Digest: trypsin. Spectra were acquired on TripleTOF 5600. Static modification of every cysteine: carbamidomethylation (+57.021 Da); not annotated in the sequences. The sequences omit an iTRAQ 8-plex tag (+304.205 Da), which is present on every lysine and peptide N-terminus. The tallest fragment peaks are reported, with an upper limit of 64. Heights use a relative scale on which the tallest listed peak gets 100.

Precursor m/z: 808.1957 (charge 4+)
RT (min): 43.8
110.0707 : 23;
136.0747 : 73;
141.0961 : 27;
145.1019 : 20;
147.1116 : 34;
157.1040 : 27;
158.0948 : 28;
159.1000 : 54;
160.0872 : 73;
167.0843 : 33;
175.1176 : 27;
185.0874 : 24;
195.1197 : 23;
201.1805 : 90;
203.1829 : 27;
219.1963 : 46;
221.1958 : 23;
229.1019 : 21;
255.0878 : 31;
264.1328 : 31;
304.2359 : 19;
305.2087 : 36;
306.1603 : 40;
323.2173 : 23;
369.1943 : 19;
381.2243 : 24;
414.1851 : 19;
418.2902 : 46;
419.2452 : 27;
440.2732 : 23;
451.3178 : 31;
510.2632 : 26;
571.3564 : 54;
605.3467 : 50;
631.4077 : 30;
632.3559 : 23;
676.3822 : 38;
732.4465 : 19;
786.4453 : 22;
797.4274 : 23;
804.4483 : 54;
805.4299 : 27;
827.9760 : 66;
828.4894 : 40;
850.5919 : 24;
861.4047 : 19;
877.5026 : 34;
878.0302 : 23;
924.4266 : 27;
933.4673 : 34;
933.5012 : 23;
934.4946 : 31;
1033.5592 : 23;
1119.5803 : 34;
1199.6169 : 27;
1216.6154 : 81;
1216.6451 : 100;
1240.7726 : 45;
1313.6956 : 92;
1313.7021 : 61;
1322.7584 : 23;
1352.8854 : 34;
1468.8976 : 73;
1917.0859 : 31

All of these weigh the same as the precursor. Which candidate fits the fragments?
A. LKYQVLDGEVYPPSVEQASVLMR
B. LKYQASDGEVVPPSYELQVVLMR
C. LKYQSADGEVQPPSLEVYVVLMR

Answer: A
Counting the matched b and y ions gives 18 for A, 6 for B and 6 for C.

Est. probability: 0.99
Peaks accounted for:
- 175.12: y1
- 306.16: y2
- 419.25: y3
- 605.35: y5
- 676.38: y6
- 804.45: y7
- 933.47: y8
- 1119.58: y10
- 1216.65: y11
- 1313.70: y12
- 418.29: b1
- 850.59: b2
- 571.36: b4²⁺
- 1240.77: b5
- 1468.90: b7
- 827.98: b9²⁺
- 877.50: b10²⁺
- 1917.09: b11
- 158.09: y1-NH3
- 1199.62: y11-NH3
- 136.07: imm Y